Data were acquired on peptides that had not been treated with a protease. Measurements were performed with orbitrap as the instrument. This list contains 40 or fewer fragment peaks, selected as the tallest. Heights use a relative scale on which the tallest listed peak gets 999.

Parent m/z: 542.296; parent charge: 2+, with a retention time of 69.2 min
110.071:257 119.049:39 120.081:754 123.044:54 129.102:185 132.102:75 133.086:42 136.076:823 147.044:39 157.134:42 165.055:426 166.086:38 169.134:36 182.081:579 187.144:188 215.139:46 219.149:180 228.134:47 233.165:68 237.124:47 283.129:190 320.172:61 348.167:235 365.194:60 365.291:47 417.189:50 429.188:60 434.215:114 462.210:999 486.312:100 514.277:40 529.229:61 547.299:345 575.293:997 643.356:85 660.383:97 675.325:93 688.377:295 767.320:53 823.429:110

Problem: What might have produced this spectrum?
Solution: [Gln->pyro-Glu]-QVHNLLLTY, near certain, 99%

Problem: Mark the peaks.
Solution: 462.210 = b4 | 575.293 = b5 | 136.076 = Y immonium | 182.081 = y1 | 547.299 = a5 | 688.377 = b6 | 110.071 = H immonium | 348.167 = b3 | 283.129 = y2 | 187.144 = internal LT-CO | 434.215 = a4 | 660.383 = a6 | 320.172 = a3 | 365.194 = internal HNL | 228.134 = internal NL | 215.139 = internal LT